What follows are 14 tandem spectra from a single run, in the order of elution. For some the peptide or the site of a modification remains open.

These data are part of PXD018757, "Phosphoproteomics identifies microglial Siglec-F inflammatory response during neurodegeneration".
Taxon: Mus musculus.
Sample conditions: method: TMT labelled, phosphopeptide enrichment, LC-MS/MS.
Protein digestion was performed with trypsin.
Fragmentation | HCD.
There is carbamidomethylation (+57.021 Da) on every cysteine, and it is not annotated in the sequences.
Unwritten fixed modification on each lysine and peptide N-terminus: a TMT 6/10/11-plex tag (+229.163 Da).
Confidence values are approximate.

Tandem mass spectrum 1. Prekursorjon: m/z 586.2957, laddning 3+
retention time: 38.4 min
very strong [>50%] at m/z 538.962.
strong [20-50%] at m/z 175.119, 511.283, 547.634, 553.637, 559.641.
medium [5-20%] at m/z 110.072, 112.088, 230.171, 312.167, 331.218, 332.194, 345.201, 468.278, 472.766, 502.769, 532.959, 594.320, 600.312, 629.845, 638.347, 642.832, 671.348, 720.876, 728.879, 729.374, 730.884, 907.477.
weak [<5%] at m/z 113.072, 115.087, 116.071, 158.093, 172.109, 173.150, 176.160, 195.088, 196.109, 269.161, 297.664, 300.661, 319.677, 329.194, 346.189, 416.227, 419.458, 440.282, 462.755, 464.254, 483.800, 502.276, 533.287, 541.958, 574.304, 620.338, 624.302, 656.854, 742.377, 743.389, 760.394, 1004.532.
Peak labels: 175.119: y1; 329.194: y3; 416.227: y4; 600.312: y6; 300.661: y6++; 671.348: y7; 462.755: y9++; 511.283: y10++; 331.218: b1; 468.278: b2; 158.093: y1-NH3; 312.167: y3-NH3; 907.477: y9-NH3; 1004.532: y10-NH3; 502.276: y10-H2O++; 502.769: y10-NH3++; 638.347: b4-H3PO4; 319.677: b4-H3PO4++; 440.282: a2; 553.637: p-H3PO4+++; 110.072: immonium H; 112.088: immonium R-NH3; 230.171: tag ion
Call: THTS[Phospho]PPRAPSSPGR
Certainty: good, 85%
Next best: THT[Phospho]SPPRAPSSPGR (speculative, 15%)
Molecular formula: C68[13C]4H119N23[15N]O25P | Monoisotopic mass: 1755.8620 Da | Share of listed intensity explained: 42% | Observed mass: 1755.865 Da | Order not fixed by the main ion series: T3-S4, P6-R7, P9-S10, P12-G13

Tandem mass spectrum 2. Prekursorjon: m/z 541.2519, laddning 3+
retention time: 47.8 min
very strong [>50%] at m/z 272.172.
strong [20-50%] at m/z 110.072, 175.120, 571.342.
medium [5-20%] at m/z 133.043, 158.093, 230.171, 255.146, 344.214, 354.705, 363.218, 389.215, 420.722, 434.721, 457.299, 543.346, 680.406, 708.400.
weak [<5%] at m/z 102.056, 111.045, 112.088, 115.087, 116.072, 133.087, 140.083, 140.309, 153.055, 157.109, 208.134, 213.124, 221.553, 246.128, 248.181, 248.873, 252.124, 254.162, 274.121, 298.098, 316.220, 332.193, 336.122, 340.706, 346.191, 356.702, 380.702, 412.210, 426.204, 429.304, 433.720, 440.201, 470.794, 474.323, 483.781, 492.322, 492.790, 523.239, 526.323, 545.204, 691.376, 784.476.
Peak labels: 175.120: y1; 272.172: y2; 344.214: b1; 457.299: b2; 571.342: b3; 708.400: b4; 354.705: b4++; 434.721: b5++; 157.109: y1-H2O; 158.093: y1-NH3; 254.162: y2-H2O; 255.146: y2-NH3; 691.376: b4-NH3; 346.191: b4-NH3++; 426.204: b5-NH3++; 316.220: a1; 429.304: a2; 543.346: a3; 680.406: a4; 246.128: internal CI-CO; 274.121: internal CI; 298.098: internal HC; 110.072: immonium H; 112.088: immonium R-NH3; 133.043: immonium C(cam); 230.171: tag ion
Call: NLNHCIS[Phospho]SDPR
Certainty: tentative, 50%
Next best: NLNHCISS[Phospho]DPR (tentative, 50%)
Observed mass: 1620.734 Da

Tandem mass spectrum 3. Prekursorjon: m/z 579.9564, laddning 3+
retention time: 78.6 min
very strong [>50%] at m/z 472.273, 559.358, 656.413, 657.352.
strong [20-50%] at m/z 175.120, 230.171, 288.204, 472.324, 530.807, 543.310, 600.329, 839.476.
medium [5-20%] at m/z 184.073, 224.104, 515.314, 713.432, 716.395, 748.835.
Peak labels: 175.120: y1; 288.204: y2; 472.324: y4; 559.358: y5; 656.413: y6; 713.432: y7; 472.273: b4; 543.310: b5; 600.329: b6; 657.352: b7; 839.476: y9-H3PO4; 515.314: a5; 230.171: tag ion
Call: AGGGAGGSGGS[Phospho]GPSAILR
Certainty: good, 85%
Next best: AGGGAGGS[Phospho]GGSGPSAILR (speculative, 15%)
Molecular formula: C65[13C]4H118N22[15N]O27P | Monoisotopic mass: 1736.8410 Da | Share of listed intensity explained: 84% | Observed mass: 1736.847 Da | Order not fixed by the main ion series: A1-G4, S8-S11, A15-I16

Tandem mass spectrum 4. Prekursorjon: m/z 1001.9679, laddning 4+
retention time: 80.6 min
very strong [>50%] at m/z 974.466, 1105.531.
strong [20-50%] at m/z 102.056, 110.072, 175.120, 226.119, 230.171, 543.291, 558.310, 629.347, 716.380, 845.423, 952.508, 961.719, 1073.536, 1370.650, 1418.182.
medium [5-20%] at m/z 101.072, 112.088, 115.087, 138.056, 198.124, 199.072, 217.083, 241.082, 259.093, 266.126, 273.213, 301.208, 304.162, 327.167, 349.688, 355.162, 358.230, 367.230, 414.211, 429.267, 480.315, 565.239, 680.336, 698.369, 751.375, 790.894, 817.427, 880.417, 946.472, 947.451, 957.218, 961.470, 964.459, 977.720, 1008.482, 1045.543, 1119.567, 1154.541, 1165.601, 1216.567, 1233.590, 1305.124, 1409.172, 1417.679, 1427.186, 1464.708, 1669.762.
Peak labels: 175.120: y1; 304.162: y2; 226.119: y3++; 680.336: y5; 751.375: y6; 880.417: y7; 1008.482: y8; 1105.531: y9; 1233.590: y10; 1370.650: y11; 1669.762: y14; 301.208: b1; 358.230: b2; 429.267: b3; 558.310: b4; 629.347: b5; 716.380: b6; 845.423: b7; 974.466: b8; 1073.536: b9; 1154.541: y21-H3PO4++; 1305.124: y24-H3PO4++; 1417.679: y26-H3PO4++; 698.369: b6-H2O; 1119.567: b21-H3PO4++; 273.213: a1; 817.427: a7; 946.472: a8; 1045.543: a9; 199.072: internal SE-H2O; 217.083: internal SE; 241.082: internal EE-H2O; 259.093: internal EE; 266.126: internal HQ; 327.167: internal PQT; 355.162: internal PQE; 565.239: internal PSDHQ; 101.072: immonium Q; 102.056: immonium E; 110.072: immonium H; 112.088: immonium R-NH3; 230.171: tag ion; 1418.182: y26-H3PO4++ M+1
Call: AGAEASEEVPQTSLSSARPGT[Phospho]PSDHQPQEATQFER
Certainty: tentative, 55%
Next best: AGAEASEEVPQTSLSS[Phospho]ARPGTPSDHQPQEATQFER (speculative, 20%); AGAEASEEVPQTSLS[Phospho]SARPGTPSDHQPQEATQFER (speculative, 20%); AGAEASEEVPQTS[Phospho]LSSARPGTPSDHQPQEATQFER (speculative, 5%)
Observed mass: 4003.842 Da

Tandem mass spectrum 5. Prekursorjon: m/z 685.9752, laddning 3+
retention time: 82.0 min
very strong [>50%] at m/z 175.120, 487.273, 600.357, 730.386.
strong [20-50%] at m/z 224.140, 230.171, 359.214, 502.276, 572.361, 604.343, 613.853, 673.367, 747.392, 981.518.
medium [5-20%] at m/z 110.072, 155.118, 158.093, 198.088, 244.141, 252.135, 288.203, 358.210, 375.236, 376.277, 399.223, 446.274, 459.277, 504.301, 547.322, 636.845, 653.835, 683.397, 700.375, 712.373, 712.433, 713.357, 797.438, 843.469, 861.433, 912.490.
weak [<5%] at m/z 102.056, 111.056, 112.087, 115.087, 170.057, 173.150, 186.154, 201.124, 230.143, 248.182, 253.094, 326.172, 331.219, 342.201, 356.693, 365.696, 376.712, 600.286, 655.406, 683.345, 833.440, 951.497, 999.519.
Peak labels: 175.120: y1; 288.203: y2; 375.236: y3; 446.274: y4; 547.322: y5; 604.343: y6; 359.214: b1; 487.273: b2; 600.357: b3; 747.392: b4; 861.433: b5; 158.093: y1-NH3; 358.210: y3-NH3; 673.367: y7-H3PO4; 730.386: y8-H3PO4; 365.696: y8-H3PO4++; 843.469: y9-H3PO4; 683.397: b4-CH4SO; 797.438: b5-CH4SO; 331.219: a1; 459.277: a2; 572.361: a3; 833.440: a5; 201.124: internal SL; 102.056: immonium E; 112.087: immonium R-NH3; 230.171: tag ion
Call: EQLM[Oxidation]NSS[Phospho]LGS[Phospho]GTASLR
Certainty: fair, 70%
Next best: EQLM[Oxidation]NS[Phospho]SLGS[Phospho]GTASLR (speculative, 30%)
Observed mass: 2054.904 Da

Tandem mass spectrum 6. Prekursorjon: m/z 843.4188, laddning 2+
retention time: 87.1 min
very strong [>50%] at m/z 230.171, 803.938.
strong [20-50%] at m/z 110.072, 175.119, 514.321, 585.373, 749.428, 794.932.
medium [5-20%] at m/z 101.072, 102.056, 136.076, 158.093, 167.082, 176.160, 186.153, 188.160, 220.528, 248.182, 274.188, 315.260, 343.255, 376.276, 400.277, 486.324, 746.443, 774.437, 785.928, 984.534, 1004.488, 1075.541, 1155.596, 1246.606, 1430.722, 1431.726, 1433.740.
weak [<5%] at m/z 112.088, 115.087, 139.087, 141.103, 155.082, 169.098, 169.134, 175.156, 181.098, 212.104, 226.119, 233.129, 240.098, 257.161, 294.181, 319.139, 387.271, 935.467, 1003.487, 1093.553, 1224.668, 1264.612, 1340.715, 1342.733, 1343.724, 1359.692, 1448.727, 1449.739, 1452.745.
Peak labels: 175.119: y1; 274.188: y2; 387.271: y3; 585.373: y5; 343.255: b1; 400.277: b2; 514.321: b3; 774.437: b5; 158.093: y1-NH3; 257.161: y2-NH3; 1003.487: b7-H3PO4; 315.260: a1; 486.324: a3; 746.443: a5; 112.088: immonium R-NH3; 136.076: immonium Y; 230.171: tag ion
Call: LGNPYCS[Phospho]PTLVR
Certainty: firm, 99%
Molecular formula: C68[13C]4H118N18[15N]O23PS | Monoisotopic mass: 1684.8211 Da | Share of listed intensity explained: 45% | Observed mass: 1684.823 Da | Order not fixed by the main ion series: P4-Y5, C6-S7, P8-T9

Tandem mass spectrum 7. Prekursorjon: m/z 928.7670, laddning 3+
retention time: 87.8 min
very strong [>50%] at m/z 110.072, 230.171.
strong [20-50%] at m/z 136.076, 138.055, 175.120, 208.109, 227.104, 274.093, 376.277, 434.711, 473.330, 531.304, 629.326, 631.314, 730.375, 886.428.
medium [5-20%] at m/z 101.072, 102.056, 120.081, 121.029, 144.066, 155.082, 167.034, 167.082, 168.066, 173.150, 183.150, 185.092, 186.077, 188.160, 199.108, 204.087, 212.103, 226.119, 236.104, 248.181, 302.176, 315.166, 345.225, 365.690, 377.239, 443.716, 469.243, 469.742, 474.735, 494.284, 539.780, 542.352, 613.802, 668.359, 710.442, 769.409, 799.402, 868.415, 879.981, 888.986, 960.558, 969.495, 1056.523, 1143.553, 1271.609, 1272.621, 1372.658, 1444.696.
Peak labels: 175.120: y1; 345.225: y3; 531.304: y4; 668.359: y5; 769.409: y6; 969.495: y8; 1056.523: y9; 1143.553: y10; 1271.609: y11; 1372.658: y12; 377.239: b1; 629.326: b3; 315.166: b3++; 730.375: b4; 365.690: b4++; 799.402: b5-H2O; 886.428: b6-H3PO4; 443.716: b6-H3PO4++; 101.072: immonium Q; 102.056: immonium E; 110.072: immonium H; 120.081: immonium F; 230.171: tag ion; 1272.621: y11 M+1
Call: FHDTSS[Phospho]PLM[Oxidation]ATQSSAETHWAVR
Certainty: fair, 80%
Next best: FHDTS[Phospho]SPLM[Oxidation]ATQSSAETHWAVR (speculative, 20%)
Observed mass: 2783.279 Da

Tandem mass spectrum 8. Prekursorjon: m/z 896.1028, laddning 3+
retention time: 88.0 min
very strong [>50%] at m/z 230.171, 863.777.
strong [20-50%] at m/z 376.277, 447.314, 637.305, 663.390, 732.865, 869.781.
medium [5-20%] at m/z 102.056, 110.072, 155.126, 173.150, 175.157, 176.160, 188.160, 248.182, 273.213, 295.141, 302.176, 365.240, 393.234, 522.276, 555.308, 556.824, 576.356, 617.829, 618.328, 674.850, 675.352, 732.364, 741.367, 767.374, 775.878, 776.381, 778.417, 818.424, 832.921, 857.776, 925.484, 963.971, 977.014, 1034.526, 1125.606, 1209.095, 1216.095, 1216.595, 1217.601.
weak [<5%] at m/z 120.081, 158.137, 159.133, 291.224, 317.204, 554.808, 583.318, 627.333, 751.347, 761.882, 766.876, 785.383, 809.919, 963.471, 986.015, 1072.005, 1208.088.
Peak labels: 376.277: y1; 447.314: y2; 576.356: y3; 663.390: y4; 778.417: y5; 925.484: y6; 1125.606: y8; 393.234: b1; 522.276: b2; 637.305: b3; 751.347: b4; 554.808: b5++; 583.318: b6++; 617.829: b7-H3PO4++; 674.850: b8-H3PO4++; 732.364: b9-H3PO4++; 775.878: b10-H3PO4++; 963.471: b13-H3PO4++; 365.240: a1; 102.056: immonium E; 120.081: immonium F; 230.171: tag ion; 555.308: b5++ M+1; 618.328: b7-H3PO4++ M+1; 675.352: b8-H3PO4++ M+1; 732.865: b9-H3PO4++ M+1; 776.381: b10-H3PO4++ M+1
Call: YEDNKGS[Phospho]NDSIFDSEAK
Certainty: firm, 99%
Molecular formula: C104[13C]12H180N24[15N]3O43P | Monoisotopic mass: 2685.2780 Da | Share of listed intensity explained: 56% | Observed mass: 2685.287 Da | Order not fixed by the main ion series: S7-D9, S10-I11

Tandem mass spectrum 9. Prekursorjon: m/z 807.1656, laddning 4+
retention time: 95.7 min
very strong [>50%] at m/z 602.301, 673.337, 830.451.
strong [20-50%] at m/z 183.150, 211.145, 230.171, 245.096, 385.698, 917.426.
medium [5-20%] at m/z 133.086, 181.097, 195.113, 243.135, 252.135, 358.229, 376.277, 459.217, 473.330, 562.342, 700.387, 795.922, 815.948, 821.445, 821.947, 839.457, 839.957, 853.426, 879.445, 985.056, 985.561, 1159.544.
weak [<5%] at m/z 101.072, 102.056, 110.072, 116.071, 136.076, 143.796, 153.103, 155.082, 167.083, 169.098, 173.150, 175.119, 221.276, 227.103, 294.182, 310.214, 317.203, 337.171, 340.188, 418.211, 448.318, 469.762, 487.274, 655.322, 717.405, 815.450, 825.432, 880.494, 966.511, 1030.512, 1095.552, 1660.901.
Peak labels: 376.277: y1; 562.342: y3; 879.445: y11++; 358.229: b1; 487.274: b2; 602.301: b3; 673.337: b4; 917.426: b6; 1030.512: b7; 1159.544: b8; 717.405: y9-H3PO4++; 830.451: y11-H3PO4++; 985.056: y14-H3PO4++; 655.322: b4-H2O; 853.426: b6-CH4SO; 966.511: b7-CH4SO; 1095.552: b8-CH4SO; 169.098: internal AP; 183.150: internal PL-CO; 211.145: internal PL; 227.103: internal EP; 243.135: internal IE; 245.096: internal PM[Oxidation]; 310.214: internal PLV; 340.188: internal IEP; 101.072: immonium Q; 102.056: immonium E; 230.171: tag ion; 985.561: y14-H3PO4++ M+1
Call: QEDAPM[Oxidation]IEPLVPEETKQS[Phospho]SGEK
Certainty: tentative, 40%
Next best: QEDAPM[Oxidation]IEPLVPEETKQSS[Phospho]GEK (speculative, 35%); QEDAPM[Oxidation]IEPLVPEET[Phospho]KQSSGEK (speculative, 20%)
Observed mass: 3224.633 Da

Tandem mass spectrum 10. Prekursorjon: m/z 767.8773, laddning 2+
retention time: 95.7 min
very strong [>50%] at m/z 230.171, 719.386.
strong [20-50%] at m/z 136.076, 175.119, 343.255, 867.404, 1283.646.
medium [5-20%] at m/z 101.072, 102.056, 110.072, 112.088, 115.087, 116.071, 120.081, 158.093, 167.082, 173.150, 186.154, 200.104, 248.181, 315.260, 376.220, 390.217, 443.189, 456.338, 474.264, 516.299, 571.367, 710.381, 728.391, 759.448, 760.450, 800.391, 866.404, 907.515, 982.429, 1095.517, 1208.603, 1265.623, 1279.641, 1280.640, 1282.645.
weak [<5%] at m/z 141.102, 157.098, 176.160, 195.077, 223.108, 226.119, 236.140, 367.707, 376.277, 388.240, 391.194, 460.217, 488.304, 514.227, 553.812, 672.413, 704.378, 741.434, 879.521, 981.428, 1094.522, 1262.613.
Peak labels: 175.119: y1; 391.194: y3; 343.255: b1; 456.338: b2; 571.367: b3; 672.413: b4; 759.448: b5; 158.093: y1-NH3; 460.217: y4-H3PO4; 866.404: y8-H3PO4; 981.428: y9-H3PO4; 1094.522: y10-H3PO4; 741.434: b5-H2O; 315.260: a1; 102.056: immonium E; 112.088: immonium R-NH3; 120.081: immonium F; 230.171: tag ion
Call: LLDTSFAS[Phospho]SER
Certainty: good, 95%
Molecular formula: C60[13C]4H105N15[15N]O25P | Monoisotopic mass: 1533.7279 Da | Share of listed intensity explained: 37% | Observed mass: 1533.740 Da | Order not fixed by the main ion series: F6-S8, S9-E10

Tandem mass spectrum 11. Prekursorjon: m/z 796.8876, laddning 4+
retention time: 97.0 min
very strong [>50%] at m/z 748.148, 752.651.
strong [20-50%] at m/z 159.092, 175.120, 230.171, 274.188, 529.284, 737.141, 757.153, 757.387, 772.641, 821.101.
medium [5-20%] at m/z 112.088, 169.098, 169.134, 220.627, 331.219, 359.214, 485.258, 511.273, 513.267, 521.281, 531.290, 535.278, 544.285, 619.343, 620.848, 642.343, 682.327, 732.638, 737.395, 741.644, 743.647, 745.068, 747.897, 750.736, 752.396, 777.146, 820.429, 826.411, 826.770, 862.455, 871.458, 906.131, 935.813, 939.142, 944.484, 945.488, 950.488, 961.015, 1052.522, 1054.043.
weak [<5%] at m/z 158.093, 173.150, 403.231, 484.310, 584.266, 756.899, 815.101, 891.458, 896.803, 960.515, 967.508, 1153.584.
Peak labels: 175.120: y1; 274.188: y2; 403.231: y3; 531.290: y4; 757.387: y6; 359.214: b1; 584.266: b8++; 682.327: b10++; 158.093: y1-NH3; 826.411: y7-H3PO4; 620.848: y9-H3PO4++; 862.455: y13-H3PO4++; 960.515: y15-H3PO4++; 529.284: b3-H3PO4; 535.278: b8-H3PO4++; 331.219: a1; 112.088: immonium R-NH3; 159.092: immonium W; 230.171: tag ion
Call: ETS[Phospho]PTRGEPVPAWEGKS[Phospho]PEQEVR
Certainty: fair, 75%
Next best: ET[Phospho]SPTRGEPVPAWEGKS[Phospho]PEQEVR (speculative, 20%)
Observed mass: 3183.521 Da

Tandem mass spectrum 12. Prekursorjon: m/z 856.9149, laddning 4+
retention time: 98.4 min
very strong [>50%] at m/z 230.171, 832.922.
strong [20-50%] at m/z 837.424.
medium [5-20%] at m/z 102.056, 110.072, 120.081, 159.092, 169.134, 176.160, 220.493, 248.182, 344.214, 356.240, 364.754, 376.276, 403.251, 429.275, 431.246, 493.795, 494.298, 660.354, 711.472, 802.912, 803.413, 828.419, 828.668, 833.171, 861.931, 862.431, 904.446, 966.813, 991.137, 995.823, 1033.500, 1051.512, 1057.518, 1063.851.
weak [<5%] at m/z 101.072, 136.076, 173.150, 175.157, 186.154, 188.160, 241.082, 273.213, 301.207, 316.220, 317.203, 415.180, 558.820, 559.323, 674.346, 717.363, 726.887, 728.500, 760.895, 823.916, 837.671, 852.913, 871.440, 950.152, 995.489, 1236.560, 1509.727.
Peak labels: 376.276: y1; 728.500: y4; 364.754: y4++; 429.275: y5++; 493.795: y6++; 802.912: y11++; 344.214: b1; 431.246: b2; 674.346: b4; 711.472: y4-NH3; 356.240: y4-NH3++; 760.895: b10-H3PO4++; 861.931: b12-H3PO4++; 316.220: a1; 403.251: a2; 102.056: immonium E; 120.081: immonium F; 159.092: immonium W; 230.171: tag ion; 494.298: y6++ M+1; 803.413: y11++ M+1
Call: NSWGGFSEKS[Phospho]SDWSSEEEEPVRK
Certainty: tentative, 40%
Next best: NSWGGFS[Phospho]EKSSDWSSEEEEPVRK (speculative, 35%); NSWGGFSEKSS[Phospho]DWSSEEEEPVRK (speculative, 15%)
Observed mass: 3423.630 Da

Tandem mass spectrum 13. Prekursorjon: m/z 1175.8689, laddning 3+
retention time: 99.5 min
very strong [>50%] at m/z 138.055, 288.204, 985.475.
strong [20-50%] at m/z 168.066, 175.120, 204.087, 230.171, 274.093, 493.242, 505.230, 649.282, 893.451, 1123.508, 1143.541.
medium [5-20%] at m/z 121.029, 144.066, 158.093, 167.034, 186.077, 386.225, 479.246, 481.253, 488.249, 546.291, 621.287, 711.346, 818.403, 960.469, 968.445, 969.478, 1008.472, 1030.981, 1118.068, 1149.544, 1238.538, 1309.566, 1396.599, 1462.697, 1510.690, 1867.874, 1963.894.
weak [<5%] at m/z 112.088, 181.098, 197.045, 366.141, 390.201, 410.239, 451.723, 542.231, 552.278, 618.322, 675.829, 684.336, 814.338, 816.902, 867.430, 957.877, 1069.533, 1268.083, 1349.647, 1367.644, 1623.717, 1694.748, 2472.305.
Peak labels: 175.120: y1; 288.204: y2; 618.322: y5; 893.451: y7; 1008.472: y8; 1123.508: y9; 1238.538: y10; 1309.566: y11; 1396.599: y12; 1623.717: y14; 1694.748: y15; 1963.894: y18; 1030.981: y19++; 390.201: b1; 505.230: b2; 649.282: b4; 451.723: b6++; 542.231: b7++; 158.093: y1-NH3; 985.475: b7-H3PO4; 493.242: b7-H3PO4++; 684.336: b11-H3PO4++; 816.902: b14-H3PO4++; 867.430: b15-H3PO4++; 1268.083: b23-H3PO4++; 621.287: a4; 552.278: internal PPATAN; 112.088: immonium R-NH3; 230.171: tag ion
Call: CDGSPRT[Phospho]PPSTPPATANLSADDDFQNTDLR
Certainty: firm, 98%
Molecular formula: C140[13C]4H227N41[15N]O57PS | Monoisotopic mass: 3524.5718 Da | Share of listed intensity explained: 54% | Observed mass: 3524.585 Da | Order not fixed by the main ion series: G3-S4, P5-R6, P8-T11, P13-T15, N17-L18, F24-Q25, N26-D28

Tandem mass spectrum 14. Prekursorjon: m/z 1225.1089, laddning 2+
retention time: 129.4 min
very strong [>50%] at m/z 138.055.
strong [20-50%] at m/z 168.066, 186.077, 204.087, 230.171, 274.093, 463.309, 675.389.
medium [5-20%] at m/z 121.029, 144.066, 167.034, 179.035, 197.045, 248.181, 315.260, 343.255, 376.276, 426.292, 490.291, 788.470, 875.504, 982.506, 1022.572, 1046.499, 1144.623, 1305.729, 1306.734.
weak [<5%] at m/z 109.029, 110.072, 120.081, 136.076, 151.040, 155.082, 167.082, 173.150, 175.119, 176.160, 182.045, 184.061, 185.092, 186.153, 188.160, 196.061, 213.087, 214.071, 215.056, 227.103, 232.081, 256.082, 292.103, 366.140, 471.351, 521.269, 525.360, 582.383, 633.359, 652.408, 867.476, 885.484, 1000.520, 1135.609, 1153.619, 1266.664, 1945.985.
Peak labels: 376.276: y1; 463.309: y2; 675.389: y4; 788.470: y5; 875.504: y6; 1022.572: y7; 1305.729: y10; 343.255: b1; 490.291: b2; 426.292: b2-CH4SO; 525.360: b3-CH4SO; 582.383: b4-CH4SO; 1046.499: b8-H3PO4; 315.260: a1; 120.081: immonium F; 230.171: tag ion; 1306.734: y10 M+1
Call: IM[Oxidation]VGS[Phospho]TDDPSVFSLPDSK
Certainty: tentative, 50%
Next best: IM[Oxidation]VGST[Phospho]DDPSVFSLPDSK (tentative, 50%)
Observed mass: 2448.203 Da